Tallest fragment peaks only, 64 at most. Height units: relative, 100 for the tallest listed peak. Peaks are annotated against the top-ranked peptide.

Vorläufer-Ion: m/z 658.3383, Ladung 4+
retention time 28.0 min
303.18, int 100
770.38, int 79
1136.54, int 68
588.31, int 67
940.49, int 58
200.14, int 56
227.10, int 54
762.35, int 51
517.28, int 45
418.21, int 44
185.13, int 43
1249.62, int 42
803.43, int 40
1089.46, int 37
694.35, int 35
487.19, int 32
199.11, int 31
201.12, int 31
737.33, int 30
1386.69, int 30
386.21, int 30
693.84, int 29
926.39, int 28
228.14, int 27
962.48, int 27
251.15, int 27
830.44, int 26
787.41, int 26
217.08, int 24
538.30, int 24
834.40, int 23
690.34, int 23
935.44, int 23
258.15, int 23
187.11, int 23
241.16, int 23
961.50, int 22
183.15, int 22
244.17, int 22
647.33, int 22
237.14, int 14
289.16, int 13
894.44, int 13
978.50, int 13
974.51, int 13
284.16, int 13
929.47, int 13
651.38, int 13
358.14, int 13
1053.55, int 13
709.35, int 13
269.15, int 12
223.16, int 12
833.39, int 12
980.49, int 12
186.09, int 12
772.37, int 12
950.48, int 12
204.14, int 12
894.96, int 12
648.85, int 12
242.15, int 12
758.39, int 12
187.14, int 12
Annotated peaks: 690.34 (y6), 803.43 (y7), 940.49 (y8), 1053.55 (y9), 770.38 (y13++), 978.50 (b9), 258.15 (y2-H2O), 962.48 (b17-NH3++)
Match: [Acetyl]-HKLVSDGQALPEMEIHLQTNAEK (0.25)

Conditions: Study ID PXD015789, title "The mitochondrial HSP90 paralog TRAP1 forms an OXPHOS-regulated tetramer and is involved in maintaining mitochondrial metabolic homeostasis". The biological material was derived from Homo sapiens. Recorded for this sample: strain: HEK293T; material: mitochondrial lysate pull-down; treatment: bait: TRAP1 wild type. Enzyme used for proteolysis: trypsin. The instrument in this experiment was Q Exactive; ions were fragmented by HCD.